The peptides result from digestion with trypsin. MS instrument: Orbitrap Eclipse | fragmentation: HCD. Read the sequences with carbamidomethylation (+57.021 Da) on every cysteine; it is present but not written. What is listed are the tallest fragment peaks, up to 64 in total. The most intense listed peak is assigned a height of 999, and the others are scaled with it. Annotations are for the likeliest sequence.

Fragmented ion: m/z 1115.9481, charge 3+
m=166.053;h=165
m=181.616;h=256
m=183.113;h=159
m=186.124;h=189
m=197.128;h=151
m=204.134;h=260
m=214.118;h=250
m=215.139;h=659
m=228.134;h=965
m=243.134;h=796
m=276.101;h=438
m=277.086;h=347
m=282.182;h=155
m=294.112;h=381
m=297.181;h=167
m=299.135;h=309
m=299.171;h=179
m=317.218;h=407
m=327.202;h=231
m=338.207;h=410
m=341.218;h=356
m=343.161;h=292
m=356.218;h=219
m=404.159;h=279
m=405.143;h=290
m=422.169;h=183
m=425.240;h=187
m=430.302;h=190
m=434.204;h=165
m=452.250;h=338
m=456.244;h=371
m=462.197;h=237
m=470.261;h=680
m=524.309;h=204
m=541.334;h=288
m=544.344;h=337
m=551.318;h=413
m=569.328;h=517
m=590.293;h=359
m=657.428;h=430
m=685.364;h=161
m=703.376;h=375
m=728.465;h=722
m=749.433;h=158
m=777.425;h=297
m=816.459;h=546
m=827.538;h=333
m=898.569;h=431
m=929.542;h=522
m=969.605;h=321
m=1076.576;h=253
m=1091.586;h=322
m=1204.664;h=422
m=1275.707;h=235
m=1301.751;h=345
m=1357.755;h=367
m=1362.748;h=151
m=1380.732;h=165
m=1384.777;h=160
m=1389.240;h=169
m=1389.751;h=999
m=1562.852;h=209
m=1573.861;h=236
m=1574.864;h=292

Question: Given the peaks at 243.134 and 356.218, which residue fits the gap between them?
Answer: Observed 113.084, residue mass 113.084, matched to leucine or isoleucine (L/I).

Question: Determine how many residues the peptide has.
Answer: 32 residues.

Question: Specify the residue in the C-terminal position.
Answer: K, lysine.

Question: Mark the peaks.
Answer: 204.134 = y2+ +GK | 317.218 = y3+ +I | 430.302 = y4+ +L | 544.344 = y5+ +N | 657.428 = y6+ +L | 728.465 = y7+ +A | 827.538 = y8+ +V | 898.569 = y9+ +A | 969.605 = y10+ +A | 1301.751 = y13+ +GQF | 1573.861 = y17+ | 1389.240 = y27++ | 243.134 = b2+ +EL | 356.218 = b3+ +L | 470.261 = b4+ +N | 569.328 = b5+ +V | 1384.777 = b12+ | 749.433 = b13++ +L | 186.124 = y2-H2O+ | 1380.732 = y27-NH3++ | 338.207 = b3-H2O+ | 452.250 = b4-H2O+ | 551.318 = b5-H2O+ | 1562.852 = b30-H2O++ | 215.139 = a2+ | 541.334 = a5+ | 197.128 = internal VP | 214.118 = internal NV | 228.134 = internal LN | 276.101 = internal M[Oxidation]Q | 299.135 = internal PSN | 299.171 = internal ALN | 327.202 = internal LNV | 341.218 = internal LLN | 434.204 = internal TGQF | 462.197 = internal PSNY | 590.293 = internal PSNYK | 703.376 = internal PSNYKI | 1574.864 = y17+ 13C

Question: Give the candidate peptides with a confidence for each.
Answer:
#1 ELLNVPSNYKILLM[Oxidation]QGGGTGQFAAVALNLIGK	99%

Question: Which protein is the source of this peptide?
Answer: Phosphoserine aminotransferase (Psat, Q9VAN0), residues 57 to 88.

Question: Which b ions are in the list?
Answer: b2, b3, b4, b5, b12 and b13.